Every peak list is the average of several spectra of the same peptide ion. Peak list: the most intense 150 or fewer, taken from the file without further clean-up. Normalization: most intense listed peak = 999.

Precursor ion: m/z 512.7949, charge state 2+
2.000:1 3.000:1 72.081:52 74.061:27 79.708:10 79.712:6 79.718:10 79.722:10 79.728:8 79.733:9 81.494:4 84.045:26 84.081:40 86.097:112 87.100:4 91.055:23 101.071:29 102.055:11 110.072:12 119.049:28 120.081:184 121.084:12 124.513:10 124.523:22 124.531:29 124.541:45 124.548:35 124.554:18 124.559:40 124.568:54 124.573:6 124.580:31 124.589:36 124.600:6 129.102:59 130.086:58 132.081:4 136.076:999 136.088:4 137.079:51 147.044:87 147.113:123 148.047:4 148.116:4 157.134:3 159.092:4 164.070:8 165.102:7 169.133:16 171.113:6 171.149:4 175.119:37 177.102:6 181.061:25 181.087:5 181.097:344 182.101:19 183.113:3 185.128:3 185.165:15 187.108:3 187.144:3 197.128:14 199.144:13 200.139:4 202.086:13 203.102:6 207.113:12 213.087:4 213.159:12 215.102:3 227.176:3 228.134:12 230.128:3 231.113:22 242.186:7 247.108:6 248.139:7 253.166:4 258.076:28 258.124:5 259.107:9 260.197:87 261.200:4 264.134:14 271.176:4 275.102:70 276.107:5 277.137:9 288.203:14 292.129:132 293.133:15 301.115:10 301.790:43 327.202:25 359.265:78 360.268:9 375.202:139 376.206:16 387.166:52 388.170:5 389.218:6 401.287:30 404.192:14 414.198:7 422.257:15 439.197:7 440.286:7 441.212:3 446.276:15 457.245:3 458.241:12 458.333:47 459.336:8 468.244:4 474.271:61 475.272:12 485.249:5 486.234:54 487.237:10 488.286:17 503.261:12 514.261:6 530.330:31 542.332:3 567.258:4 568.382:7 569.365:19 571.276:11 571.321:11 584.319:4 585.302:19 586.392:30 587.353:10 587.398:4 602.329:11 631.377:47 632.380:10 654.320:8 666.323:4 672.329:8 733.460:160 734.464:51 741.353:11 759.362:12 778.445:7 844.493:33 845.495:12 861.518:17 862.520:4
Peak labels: 136.076 [imm Y], 120.081 [imm F], 733.460 [y6], 375.202 [int(FQV)], 292.129 [b2], 147.113 [y1], 86.097 [imm L/I], 260.197 [y2], 359.265 [y3], 275.102 [b2-NH3], 474.271 [int(FQVV)], 129.102 [y1-H2O], 130.086 [y1-NH3], 72.081 [imm V], 137.079 [imm Y isotope], 734.464 [y6 isotope], 458.333 [y4], 84.081 [imm K-NH3], 844.493 [y7-NH3], 586.392 [y5], 101.071 [imm Q], 84.045 [imm Q-NH3], 327.202 [int(QVV)], 569.365 [y5-NH3], 861.518 [y7], 376.206 [int(FQV) isotope], 293.133 [b2 isotope], 185.165 [int(VI-CO)], 264.134 [a2], 404.192 [int(QFQ)], 199.144 [int(VV)], 503.261 [int(QFQV)], 213.159 [int(VI)], 475.272 [int(FQVV) isotope], 228.134 [int(QV)], 845.495 [y7-NH3 isotope], 121.084 [imm F isotope], 360.268 [y3 isotope], 459.336 [y4 isotope], 439.197 [b3], 440.286 [int(QVVI)], 242.186 [y2-H2O], 276.107 [b2-NH3 isotope], 862.520 [y7 isotope], 87.100 [imm L/I isotope], 567.258 [b4], 666.323 [b5], 200.139 [int(QV-CO)], 261.200 [y2 isotope], 587.398 [y5 isotope], 148.116 [y1 isotope], 171.149 [int(VV-CO)]
Candidate peptides: {"YQFQVVIK": "99%"}
PTMs: none; Theoretical neutral mass: 1023.5753 Da; Matched intensity: 62%; Cleavages seen: 7 of 7; Source protein: Glycine--tRNA ligase alpha subunit (glyQ, P00960); Protein positions: 81-88; Taxon: Escherichia coli; Order not fixed by the main ion series: none

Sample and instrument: The sample material stems from Escherichia coli. Ions fragmented via HCD.